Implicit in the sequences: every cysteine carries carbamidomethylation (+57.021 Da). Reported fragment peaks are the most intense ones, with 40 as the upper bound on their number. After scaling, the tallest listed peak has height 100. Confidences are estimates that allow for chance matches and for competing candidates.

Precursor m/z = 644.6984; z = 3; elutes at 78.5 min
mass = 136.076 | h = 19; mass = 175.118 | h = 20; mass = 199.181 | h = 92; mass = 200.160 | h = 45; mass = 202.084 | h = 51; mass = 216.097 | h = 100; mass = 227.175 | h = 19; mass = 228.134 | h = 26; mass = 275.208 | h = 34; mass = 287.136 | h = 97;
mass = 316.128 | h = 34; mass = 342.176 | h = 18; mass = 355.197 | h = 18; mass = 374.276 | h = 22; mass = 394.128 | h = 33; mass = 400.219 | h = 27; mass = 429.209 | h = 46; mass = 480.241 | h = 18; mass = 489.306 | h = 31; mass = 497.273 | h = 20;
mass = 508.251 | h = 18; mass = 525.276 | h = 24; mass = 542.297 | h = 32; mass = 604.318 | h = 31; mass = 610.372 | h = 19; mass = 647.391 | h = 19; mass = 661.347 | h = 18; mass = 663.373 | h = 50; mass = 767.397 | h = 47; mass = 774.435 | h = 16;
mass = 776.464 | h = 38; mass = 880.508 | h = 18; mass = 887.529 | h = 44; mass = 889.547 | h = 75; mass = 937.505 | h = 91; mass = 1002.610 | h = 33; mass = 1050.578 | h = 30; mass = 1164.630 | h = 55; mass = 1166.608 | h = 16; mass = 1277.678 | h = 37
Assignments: y2 +KK (275.21); y3 +V (374.28); y4 +D (489.31); y6 +YD (767.40); y8 +GL (937.51); y9 +L (1050.58); y10 +N (1164.63); b2 +LL (227.18); b5 +SNN (542.30); b5-NH3 (525.28); a2 (199.18); int. SNN (316.13); int. NNL (342.18); int. YDD (394.13); int. LSNN (429.21); imm. Y (136.08)
Best hit: LLSNNLINLGLYDDVKK
Estimated confidence: 0.99
Lower-ranked matches: nothing close
Modified residues: none
Molecular formula: C87H146N22O27
Error: +0.3 ppm
Intensity explained: 42%
Cleavages seen: 9 of 16
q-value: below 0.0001
Organism: Streptococcus pneumoniae
Residues the ladder does not order: S3-N5, G10-L11, Y12-D13

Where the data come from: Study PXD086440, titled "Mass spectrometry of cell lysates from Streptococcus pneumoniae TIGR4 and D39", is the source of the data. The study covers Streptococcus pneumoniae TIGR4 and Streptococcus pneumoniae D39. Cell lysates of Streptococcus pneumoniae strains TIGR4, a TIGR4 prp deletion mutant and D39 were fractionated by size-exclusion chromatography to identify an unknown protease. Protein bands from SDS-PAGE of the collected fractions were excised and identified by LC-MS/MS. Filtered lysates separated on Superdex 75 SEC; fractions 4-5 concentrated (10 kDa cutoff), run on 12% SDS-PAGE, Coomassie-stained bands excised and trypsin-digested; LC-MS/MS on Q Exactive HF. The peptides result from digestion with trypsin. Instrument for these spectra: Q Exactive HF.